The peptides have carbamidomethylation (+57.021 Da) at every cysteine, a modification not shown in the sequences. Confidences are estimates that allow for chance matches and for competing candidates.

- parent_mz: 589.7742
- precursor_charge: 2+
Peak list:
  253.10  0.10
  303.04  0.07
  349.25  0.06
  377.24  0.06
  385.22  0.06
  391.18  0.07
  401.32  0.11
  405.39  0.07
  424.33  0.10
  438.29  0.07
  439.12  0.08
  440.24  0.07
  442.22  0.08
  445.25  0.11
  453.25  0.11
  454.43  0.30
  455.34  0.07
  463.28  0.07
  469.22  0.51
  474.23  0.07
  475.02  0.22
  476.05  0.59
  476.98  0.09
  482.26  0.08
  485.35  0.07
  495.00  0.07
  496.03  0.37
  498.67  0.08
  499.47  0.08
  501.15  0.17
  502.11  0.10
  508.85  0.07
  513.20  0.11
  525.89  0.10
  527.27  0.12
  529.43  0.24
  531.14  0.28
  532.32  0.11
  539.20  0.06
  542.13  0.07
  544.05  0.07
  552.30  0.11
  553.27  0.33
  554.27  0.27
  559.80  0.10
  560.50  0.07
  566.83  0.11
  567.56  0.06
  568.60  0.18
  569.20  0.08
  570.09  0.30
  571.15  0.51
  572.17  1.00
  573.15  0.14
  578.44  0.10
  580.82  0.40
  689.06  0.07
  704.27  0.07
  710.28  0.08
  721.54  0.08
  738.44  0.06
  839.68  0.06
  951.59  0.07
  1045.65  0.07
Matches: no peptide assigned

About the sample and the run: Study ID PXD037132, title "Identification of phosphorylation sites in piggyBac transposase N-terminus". Derived from Homo sapiens. Conditions of this sample: material: purified piggyBac transposase (excised gel band); extract: in-gel AspN digest. MS used: LTQ Orbitrap Velos. Low-resolution MS/MS; allow 0.5 m/z on fragment masses.